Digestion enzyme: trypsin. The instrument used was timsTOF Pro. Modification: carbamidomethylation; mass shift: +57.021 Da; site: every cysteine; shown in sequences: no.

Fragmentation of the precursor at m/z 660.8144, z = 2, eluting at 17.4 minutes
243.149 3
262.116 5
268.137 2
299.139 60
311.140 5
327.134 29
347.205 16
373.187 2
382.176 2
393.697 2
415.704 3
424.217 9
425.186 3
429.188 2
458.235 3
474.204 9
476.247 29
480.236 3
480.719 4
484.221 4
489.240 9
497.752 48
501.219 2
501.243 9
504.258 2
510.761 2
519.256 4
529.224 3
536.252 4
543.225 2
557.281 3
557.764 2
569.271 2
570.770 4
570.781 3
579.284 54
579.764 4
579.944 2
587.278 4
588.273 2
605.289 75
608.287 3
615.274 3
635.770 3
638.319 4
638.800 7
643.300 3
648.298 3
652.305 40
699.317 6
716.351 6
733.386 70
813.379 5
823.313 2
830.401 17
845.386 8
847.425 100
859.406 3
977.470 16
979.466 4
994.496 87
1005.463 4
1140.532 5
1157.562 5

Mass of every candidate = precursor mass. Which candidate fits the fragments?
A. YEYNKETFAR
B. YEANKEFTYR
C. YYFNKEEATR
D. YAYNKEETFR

C, YYFNKEEATR.

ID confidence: confident, 99%
What each peak is: a2 299.139; internal YF 311.140; b2 327.134; y3 347.205; y7-NH3++ 415.704; y7++ 424.217; internal YFN 425.186; y4-H2O 458.235; b3 474.204; y4 476.247; y8-NH3++ 489.240; y8++ 497.752; internal FNKE 519.256; y9-NH3++ 570.770; y9++ 579.284; y5-H2O 587.278; y5 605.289; precursor-NH3++ 652.305; b5-NH3 699.317; y6 733.386; y7-NH3 830.401; b6 845.386; y7 847.425; y8-NH3 977.470; y8 994.496; y9-NH3 1140.532; y9 1157.562